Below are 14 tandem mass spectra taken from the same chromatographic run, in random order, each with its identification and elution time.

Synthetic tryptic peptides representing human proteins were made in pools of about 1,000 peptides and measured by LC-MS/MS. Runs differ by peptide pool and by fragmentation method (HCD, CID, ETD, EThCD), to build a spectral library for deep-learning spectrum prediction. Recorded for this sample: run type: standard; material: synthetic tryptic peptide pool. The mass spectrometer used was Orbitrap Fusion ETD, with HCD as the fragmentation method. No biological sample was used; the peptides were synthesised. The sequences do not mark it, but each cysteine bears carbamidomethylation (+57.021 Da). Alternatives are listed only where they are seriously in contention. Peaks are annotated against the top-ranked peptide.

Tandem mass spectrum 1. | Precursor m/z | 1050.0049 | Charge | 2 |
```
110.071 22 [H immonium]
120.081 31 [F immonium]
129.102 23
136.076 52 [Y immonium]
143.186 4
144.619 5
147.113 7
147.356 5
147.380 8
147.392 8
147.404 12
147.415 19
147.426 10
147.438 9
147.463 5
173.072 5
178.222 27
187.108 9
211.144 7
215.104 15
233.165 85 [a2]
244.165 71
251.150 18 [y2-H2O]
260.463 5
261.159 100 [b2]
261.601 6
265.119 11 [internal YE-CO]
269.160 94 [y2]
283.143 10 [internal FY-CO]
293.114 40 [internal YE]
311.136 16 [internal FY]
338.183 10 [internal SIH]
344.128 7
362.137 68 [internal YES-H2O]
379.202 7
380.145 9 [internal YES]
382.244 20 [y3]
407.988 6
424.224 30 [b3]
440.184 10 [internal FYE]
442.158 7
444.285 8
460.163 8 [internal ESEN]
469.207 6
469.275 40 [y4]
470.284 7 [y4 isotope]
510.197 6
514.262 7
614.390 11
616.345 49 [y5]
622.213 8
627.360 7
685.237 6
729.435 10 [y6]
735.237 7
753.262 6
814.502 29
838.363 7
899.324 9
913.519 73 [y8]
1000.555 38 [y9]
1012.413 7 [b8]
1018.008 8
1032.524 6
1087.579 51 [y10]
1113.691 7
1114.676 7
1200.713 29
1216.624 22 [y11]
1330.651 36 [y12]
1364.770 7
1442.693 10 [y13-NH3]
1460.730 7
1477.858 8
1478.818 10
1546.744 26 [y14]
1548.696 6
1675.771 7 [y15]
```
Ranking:
- IFYESENESSPSIFSIHL, 0.99
RT (min): 53.9

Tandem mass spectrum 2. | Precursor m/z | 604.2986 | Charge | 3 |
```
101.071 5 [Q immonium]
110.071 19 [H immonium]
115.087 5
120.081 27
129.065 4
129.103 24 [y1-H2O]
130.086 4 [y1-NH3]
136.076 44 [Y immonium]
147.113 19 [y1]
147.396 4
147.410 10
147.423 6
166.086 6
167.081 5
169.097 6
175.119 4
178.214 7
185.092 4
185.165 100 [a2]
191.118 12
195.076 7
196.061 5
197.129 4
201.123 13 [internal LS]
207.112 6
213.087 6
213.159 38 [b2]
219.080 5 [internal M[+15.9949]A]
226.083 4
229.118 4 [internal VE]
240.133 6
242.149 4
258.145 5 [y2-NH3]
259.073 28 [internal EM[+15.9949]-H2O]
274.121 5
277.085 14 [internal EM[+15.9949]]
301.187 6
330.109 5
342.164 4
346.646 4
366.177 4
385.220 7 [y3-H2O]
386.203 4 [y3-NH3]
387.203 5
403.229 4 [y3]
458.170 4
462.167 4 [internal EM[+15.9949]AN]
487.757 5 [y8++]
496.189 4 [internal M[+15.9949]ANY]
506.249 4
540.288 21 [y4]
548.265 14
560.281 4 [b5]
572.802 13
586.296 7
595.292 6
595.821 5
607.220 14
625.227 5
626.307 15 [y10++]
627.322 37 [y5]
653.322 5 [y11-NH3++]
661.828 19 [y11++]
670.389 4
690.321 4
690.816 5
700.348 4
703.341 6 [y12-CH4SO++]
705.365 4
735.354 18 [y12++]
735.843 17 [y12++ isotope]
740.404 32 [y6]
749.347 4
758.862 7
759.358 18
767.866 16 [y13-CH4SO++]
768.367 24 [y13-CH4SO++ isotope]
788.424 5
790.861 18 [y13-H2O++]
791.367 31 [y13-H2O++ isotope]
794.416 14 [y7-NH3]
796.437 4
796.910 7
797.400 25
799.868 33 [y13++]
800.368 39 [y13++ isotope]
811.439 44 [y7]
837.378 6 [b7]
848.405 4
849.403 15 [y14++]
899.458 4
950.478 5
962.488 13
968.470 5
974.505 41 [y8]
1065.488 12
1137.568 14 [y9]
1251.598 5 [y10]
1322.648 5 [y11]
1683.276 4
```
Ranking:
- LVEM[+15.9949]ANYYALSHQQK, 0.99
RT (min): 26.0

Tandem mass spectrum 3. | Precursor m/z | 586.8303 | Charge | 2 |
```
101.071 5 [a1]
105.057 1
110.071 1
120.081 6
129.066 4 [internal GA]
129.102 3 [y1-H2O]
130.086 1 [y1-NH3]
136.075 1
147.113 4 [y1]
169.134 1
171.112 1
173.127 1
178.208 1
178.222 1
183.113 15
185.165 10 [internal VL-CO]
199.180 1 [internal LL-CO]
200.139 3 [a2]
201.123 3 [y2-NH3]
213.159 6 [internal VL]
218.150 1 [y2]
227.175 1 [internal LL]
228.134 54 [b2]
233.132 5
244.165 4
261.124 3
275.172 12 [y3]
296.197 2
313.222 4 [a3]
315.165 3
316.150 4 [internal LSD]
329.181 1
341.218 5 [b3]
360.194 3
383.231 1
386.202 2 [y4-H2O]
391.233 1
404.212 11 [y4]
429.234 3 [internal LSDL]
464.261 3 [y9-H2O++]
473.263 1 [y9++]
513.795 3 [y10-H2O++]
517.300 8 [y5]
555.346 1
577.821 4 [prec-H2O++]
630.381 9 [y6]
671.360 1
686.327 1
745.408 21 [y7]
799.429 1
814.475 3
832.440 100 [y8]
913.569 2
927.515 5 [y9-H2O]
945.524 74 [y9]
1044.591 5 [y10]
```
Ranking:
- QVLSDLLEGAK, 0.99
RT (min): 43.8

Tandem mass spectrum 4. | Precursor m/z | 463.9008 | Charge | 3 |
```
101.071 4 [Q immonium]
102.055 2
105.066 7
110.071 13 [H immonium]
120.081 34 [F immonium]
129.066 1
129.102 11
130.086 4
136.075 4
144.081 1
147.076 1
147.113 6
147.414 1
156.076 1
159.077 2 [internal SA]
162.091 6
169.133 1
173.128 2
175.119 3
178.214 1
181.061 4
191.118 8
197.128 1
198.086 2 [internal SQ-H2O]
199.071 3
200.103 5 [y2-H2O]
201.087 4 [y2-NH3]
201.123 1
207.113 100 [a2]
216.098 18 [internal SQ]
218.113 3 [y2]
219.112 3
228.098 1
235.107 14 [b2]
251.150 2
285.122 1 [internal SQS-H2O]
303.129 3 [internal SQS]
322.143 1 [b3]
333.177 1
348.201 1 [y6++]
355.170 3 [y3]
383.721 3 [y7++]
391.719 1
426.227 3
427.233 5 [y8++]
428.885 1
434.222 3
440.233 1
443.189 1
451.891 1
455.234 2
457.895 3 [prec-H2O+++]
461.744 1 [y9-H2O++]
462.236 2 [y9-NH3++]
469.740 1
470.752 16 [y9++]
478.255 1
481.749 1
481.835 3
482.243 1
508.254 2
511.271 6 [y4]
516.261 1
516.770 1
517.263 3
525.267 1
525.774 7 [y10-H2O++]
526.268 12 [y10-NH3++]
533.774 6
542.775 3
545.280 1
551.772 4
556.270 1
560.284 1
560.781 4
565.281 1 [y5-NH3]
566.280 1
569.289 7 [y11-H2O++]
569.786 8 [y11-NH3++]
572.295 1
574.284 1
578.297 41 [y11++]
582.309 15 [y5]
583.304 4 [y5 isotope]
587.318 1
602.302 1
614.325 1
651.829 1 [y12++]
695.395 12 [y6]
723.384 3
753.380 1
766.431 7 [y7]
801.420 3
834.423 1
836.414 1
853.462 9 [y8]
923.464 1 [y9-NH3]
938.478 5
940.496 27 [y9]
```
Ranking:
- SFSQSSALARHQA, 0.99
RT (min): 18.5

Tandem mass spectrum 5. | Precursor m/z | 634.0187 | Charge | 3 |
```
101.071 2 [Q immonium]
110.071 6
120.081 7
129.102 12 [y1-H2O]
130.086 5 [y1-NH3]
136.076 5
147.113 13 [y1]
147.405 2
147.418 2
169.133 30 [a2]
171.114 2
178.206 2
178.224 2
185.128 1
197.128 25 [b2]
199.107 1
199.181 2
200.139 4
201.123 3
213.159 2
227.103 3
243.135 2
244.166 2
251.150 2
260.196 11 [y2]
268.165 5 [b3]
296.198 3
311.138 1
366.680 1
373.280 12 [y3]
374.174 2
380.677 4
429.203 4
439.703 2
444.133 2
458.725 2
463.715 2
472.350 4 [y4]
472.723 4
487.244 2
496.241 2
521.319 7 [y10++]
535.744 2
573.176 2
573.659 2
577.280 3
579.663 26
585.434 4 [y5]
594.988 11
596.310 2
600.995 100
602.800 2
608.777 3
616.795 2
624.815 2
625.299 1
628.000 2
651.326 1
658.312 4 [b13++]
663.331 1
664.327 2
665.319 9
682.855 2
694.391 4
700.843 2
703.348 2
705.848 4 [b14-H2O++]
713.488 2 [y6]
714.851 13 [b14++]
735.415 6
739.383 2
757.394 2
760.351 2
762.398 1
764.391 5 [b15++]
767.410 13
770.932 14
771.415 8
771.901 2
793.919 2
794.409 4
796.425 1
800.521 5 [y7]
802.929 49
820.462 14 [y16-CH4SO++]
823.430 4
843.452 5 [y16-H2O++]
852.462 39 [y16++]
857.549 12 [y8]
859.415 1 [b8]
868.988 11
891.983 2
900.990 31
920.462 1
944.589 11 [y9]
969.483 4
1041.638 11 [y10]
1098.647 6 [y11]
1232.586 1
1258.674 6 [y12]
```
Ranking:
- PVAKM[+15.9949]VCGPSGSQLVLLK, 0.99
RT (min): 32.8

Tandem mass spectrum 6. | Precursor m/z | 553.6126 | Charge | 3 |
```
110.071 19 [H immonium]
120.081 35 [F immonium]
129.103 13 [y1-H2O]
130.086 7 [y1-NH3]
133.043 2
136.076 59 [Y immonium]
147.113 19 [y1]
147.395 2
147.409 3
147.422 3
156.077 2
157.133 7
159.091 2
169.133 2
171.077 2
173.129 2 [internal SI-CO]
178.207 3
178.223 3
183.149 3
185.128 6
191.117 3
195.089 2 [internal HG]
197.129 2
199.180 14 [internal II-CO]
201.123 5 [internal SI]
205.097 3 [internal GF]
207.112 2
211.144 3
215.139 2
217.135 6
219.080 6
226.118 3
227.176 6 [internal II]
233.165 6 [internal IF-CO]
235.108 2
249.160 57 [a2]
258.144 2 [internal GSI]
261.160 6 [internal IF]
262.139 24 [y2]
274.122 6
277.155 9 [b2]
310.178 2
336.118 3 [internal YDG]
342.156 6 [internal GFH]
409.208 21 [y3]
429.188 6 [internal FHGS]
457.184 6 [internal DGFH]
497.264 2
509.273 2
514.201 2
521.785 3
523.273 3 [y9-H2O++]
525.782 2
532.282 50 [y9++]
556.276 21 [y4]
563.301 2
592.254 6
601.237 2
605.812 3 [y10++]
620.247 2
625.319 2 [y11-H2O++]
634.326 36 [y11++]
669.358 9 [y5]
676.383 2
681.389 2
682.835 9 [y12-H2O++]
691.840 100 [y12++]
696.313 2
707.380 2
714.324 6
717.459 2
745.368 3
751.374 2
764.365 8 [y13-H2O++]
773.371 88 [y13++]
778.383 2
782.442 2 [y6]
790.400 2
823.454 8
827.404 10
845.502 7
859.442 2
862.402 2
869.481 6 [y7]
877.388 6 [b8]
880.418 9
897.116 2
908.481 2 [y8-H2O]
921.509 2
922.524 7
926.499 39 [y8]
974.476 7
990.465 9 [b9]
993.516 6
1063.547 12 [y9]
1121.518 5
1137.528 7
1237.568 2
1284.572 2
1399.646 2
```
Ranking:
- LYDGFHGSIIFFDK, 0.99
RT (min): 45.7

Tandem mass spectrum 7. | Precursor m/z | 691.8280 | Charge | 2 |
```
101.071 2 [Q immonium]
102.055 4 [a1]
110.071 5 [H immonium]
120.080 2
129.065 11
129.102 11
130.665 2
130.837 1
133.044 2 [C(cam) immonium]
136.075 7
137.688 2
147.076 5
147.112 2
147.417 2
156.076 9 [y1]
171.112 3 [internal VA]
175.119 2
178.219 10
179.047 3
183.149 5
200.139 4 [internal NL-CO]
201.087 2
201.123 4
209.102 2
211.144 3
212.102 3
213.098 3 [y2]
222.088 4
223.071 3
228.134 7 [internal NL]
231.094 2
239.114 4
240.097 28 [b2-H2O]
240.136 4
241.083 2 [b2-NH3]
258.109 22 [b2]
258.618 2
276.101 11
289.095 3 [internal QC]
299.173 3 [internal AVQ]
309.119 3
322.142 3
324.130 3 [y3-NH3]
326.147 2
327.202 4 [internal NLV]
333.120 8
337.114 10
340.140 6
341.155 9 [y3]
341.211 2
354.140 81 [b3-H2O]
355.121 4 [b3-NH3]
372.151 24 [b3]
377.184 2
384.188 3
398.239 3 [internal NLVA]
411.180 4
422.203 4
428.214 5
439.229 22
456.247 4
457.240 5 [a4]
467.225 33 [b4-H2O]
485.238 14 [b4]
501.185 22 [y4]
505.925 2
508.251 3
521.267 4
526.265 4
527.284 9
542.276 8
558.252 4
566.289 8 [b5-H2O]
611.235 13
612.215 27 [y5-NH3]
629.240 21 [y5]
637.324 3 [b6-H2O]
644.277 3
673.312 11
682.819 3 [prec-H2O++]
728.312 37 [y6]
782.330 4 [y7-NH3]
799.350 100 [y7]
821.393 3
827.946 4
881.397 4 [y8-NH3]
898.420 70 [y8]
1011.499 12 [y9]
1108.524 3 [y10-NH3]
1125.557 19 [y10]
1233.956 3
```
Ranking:
- EQNLVAVQCQGH, 0.99
RT (min): 23.0

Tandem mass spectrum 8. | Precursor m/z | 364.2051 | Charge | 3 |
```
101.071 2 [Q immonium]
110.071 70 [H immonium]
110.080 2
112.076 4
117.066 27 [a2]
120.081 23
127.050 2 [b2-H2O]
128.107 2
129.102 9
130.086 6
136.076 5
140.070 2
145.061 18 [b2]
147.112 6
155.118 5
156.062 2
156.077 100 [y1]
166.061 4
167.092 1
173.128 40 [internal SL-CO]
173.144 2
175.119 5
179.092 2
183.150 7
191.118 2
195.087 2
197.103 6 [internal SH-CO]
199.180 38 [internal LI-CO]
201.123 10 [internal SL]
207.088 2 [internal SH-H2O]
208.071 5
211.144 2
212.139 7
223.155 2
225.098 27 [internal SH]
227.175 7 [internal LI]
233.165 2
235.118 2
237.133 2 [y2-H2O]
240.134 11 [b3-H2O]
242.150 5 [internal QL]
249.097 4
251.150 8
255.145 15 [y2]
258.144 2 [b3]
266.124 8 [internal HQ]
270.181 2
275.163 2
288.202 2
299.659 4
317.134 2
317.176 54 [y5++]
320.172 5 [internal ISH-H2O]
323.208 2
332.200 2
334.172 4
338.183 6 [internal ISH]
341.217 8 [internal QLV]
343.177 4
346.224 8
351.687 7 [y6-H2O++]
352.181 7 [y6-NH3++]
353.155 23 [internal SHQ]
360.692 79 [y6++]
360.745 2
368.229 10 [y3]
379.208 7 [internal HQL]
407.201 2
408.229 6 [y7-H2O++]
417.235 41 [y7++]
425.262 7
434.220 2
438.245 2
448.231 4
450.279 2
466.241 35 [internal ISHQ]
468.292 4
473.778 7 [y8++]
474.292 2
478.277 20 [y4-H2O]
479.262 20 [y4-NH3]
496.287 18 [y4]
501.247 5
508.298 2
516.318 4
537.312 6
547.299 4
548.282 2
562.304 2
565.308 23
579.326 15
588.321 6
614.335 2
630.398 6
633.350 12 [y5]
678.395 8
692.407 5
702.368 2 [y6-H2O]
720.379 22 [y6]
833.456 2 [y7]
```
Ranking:
- GSLISHQLVH, 0.99
RT (min): 25.3

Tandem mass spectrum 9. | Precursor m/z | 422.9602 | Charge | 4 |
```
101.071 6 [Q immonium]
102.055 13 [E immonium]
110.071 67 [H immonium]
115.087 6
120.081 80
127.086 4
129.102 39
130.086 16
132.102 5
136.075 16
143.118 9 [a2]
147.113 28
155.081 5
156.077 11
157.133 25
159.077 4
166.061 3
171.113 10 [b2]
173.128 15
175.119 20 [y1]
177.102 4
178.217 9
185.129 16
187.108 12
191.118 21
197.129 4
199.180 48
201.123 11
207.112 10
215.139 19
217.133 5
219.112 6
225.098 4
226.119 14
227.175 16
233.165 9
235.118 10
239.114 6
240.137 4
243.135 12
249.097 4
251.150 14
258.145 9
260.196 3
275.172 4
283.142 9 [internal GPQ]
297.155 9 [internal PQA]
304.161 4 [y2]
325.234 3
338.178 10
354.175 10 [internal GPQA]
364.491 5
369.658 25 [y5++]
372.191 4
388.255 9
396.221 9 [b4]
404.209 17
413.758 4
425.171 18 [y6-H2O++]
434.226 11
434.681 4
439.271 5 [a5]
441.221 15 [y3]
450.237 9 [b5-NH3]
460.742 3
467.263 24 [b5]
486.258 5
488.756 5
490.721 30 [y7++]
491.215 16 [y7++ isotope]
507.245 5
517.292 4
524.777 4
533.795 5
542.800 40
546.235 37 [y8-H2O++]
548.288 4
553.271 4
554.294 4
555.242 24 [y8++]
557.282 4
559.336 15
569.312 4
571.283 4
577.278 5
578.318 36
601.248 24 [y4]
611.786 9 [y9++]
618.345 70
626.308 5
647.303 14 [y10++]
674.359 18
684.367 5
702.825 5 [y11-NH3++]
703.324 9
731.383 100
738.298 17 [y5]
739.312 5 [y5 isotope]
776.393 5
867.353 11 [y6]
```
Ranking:
- LGPQALELEHCHER, 0.99
RT (min): 24.8

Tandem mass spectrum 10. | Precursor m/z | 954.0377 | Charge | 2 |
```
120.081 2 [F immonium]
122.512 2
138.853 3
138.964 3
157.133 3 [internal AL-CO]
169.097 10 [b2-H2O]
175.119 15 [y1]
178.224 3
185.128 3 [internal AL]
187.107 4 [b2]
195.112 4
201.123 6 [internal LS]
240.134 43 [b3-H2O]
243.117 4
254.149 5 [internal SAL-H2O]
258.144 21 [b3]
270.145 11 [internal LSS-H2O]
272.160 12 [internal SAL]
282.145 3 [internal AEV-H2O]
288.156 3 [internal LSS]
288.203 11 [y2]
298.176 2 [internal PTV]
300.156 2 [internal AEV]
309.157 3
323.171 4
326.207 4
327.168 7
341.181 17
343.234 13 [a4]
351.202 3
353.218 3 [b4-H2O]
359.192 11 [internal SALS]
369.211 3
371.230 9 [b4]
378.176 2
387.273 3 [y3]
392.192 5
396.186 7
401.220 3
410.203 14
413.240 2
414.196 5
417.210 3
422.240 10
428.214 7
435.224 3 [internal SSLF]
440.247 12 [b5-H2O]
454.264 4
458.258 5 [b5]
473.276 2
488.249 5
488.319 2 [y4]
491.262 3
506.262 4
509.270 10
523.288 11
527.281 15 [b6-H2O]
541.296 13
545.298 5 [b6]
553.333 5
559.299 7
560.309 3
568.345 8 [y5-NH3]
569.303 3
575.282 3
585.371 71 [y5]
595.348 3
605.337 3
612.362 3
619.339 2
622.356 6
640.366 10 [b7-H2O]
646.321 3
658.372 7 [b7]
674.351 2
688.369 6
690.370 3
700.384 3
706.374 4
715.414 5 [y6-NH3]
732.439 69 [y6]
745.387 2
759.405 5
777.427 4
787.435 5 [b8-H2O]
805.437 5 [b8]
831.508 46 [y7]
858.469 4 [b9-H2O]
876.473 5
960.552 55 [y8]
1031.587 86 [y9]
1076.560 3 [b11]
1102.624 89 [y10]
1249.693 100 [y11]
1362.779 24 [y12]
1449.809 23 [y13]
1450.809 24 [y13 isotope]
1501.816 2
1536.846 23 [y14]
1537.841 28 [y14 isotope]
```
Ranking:
- VSALSSLFAAEVFPTVIR, 0.99
RT (min): 59.0

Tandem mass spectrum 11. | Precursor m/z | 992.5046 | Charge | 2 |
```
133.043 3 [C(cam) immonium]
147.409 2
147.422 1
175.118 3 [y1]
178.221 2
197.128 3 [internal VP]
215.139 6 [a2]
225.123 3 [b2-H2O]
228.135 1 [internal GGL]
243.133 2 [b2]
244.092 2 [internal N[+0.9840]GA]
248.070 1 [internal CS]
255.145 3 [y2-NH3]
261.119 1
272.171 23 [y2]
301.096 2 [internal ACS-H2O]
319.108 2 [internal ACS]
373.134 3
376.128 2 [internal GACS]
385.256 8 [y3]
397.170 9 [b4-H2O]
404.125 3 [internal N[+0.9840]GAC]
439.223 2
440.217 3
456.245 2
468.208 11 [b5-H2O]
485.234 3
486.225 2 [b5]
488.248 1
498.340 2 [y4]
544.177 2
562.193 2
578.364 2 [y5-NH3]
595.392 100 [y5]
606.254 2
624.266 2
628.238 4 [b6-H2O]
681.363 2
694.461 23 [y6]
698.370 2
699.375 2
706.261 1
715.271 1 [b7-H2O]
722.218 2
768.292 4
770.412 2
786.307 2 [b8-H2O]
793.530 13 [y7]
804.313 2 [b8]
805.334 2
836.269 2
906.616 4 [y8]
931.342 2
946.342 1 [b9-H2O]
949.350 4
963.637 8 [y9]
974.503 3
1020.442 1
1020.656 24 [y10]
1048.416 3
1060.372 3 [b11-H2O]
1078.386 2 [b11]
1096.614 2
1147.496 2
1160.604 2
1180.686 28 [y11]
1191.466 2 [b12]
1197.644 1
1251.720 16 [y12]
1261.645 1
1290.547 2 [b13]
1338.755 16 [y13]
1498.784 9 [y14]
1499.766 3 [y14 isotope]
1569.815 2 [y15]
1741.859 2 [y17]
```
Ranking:
- EIN[+0.9840]GACSACGGLVVPLLPR, 0.98
RT (min): 48.2

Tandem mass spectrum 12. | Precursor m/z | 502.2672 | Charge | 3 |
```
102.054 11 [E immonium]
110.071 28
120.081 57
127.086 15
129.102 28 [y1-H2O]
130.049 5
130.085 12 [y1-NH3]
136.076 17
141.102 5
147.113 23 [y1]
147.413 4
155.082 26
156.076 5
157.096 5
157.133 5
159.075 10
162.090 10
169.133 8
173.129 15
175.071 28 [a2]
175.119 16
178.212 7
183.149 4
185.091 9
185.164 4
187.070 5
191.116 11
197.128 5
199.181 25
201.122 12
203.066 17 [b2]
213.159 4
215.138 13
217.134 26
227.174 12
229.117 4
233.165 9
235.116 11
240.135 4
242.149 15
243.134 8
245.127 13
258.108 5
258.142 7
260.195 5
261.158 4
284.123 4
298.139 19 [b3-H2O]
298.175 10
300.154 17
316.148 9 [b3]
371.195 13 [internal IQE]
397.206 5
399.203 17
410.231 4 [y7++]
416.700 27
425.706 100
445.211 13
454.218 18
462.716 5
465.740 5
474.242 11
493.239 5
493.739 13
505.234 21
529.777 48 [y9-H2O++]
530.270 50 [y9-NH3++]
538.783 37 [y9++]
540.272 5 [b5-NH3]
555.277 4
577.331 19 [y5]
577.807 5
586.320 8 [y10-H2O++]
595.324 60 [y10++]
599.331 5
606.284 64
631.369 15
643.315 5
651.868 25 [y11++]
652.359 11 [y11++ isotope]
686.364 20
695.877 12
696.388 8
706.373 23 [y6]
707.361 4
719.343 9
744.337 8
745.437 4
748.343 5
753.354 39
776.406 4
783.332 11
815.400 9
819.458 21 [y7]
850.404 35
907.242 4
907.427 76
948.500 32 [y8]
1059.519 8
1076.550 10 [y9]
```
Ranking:
- DSLIQELETSNKK, 0.99
RT (min): 37.4

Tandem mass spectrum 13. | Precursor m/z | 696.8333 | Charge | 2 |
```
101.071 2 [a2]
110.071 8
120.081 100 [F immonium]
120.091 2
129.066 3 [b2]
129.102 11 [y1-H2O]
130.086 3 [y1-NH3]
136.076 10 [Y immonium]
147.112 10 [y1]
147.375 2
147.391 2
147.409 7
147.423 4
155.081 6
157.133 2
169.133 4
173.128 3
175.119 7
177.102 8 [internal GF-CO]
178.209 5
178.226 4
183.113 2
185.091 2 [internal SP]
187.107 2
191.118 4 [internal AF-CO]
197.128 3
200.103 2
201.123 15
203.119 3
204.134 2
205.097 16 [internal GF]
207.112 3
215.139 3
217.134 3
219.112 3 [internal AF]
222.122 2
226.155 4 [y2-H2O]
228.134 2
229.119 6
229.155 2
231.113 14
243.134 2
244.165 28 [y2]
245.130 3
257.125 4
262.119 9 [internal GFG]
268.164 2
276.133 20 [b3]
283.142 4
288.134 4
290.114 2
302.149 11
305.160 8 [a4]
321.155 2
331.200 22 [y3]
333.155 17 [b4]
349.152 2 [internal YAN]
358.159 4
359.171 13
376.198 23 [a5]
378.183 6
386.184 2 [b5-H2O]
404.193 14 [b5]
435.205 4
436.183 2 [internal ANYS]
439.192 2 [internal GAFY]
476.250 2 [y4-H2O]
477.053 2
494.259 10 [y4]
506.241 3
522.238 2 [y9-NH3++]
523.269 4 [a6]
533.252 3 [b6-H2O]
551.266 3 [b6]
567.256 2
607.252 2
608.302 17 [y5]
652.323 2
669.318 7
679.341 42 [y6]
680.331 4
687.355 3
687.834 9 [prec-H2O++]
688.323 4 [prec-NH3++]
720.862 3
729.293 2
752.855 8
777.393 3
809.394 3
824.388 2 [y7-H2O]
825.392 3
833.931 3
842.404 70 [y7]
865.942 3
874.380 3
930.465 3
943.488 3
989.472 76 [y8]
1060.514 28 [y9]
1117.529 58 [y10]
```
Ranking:
- AGFGAFYANYSPK, 0.99
RT (min): 38.1

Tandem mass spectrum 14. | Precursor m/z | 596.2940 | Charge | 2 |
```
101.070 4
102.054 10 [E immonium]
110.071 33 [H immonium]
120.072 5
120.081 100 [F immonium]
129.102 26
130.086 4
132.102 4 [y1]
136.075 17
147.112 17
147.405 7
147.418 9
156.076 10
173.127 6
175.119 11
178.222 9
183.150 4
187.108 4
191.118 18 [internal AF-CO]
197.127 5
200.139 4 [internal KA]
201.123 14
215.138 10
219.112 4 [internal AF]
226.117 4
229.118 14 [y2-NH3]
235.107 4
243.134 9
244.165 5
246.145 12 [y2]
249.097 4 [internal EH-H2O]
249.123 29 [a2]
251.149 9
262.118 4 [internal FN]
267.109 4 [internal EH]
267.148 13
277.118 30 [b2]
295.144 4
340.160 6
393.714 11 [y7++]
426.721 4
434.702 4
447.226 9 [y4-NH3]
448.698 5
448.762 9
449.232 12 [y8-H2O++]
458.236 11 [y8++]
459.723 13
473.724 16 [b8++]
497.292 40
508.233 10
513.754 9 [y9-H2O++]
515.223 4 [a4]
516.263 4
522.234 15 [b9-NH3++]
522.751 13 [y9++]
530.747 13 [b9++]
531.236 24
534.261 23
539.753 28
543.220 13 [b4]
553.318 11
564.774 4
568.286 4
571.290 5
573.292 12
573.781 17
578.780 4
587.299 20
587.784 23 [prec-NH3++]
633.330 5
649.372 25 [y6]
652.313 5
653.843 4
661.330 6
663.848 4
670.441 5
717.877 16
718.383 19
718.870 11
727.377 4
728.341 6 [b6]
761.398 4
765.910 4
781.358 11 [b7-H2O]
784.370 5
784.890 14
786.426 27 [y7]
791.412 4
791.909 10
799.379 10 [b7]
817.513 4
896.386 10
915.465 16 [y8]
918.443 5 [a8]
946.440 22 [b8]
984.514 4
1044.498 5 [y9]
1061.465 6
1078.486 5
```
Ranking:
- FEEHGKAFNL, 0.99
RT (min): 29.1